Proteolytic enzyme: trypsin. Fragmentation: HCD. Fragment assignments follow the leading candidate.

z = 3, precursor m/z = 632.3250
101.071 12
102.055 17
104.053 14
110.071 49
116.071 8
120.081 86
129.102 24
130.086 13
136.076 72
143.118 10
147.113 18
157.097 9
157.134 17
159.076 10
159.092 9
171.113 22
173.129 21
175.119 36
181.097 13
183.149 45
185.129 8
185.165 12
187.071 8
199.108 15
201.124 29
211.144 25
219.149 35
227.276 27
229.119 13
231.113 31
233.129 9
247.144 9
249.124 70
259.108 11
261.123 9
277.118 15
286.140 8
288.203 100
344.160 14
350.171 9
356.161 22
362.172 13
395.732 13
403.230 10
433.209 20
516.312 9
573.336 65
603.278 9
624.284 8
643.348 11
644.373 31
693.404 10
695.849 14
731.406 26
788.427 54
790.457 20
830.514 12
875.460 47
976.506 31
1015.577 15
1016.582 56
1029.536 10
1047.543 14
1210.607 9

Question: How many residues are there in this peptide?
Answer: Length: 18 residues.

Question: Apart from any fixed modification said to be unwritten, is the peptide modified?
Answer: No modifications to list.

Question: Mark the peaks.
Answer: 175.119 y1 +R | 288.203 y2 +L | 403.230 y3 +D | 516.312 y4 +L | 573.336 y5 +G | 644.373 y6 +A | 731.406 y7 +S | 788.427 y8 +G | 875.460 y9 +S | 976.506 y10 +T | 1047.543 y11 +A | 1210.607 y12 +Y | 277.118 b2 +EF | 1029.536 y11-H2O | 695.849 y14-H2O²⁺ | 259.108 b2-H2O | 356.161 b3-H2O | 102.055 a1 | 249.124 a2 | 143.118 int(GL-CO) | 159.076 int(SA) | 171.113 int(GL) | 181.097 int(PT-H2O) | 183.149 int(PL-CO) | 199.108 int(PT) | 201.124 int(LD-CO) | 211.144 int(PL) | 229.119 int(LD) | 286.140 int(GLD) | 344.160 int(PTY-H2O) | 362.172 int(PTY) | 433.209 int(PTYA) | 643.348 int(PLPTYA) | 120.081 imm. F | 136.076 imm. Y

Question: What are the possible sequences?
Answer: EFPLPTYATSGSAGLDLR
ID confidence: very strong, 99%